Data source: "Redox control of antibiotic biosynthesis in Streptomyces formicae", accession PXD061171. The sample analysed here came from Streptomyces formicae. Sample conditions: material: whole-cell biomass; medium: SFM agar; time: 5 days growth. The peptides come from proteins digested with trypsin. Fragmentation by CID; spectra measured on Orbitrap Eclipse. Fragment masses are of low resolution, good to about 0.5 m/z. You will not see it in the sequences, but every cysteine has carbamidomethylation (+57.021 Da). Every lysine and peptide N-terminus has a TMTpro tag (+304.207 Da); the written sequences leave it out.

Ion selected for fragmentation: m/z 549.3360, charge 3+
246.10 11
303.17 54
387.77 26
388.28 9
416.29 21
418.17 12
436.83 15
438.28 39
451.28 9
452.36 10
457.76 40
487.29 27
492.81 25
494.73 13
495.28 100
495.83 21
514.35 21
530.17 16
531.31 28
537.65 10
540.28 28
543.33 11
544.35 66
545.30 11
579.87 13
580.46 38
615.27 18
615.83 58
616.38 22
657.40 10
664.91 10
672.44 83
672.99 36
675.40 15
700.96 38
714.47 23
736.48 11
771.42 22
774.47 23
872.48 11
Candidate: GTVLVTGGLGALGAR
Assignment confidence: firm
Competing matches: -
Modified residues: only the fixed ones | Error: +0.9 ppm | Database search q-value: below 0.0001 | Source protein: Malonyl CoA-acyl carrier protein transacylase (KY5_7335, A0A291QLL4) | Protein's organism: Streptomyces formicae | Precursor neutral mass: 1644.986 Da
Interpreted peaks: 246.10 y2, 303.17 y3, 416.29 y4, 436.83 y10^2, 438.28 b6^2, 457.76 b7-18^2, 487.29 y5, 495.28 b8^2, 544.35 y6, 545.30 y6 isotope, 580.46 b10^2, 615.83 b11^2, 657.40 y7, 672.44 b12^2, 675.40 b4, 700.96 b13^2, 714.47 y8, 736.48 b14^2, 771.42 y9, 774.47 b5, 872.48 y10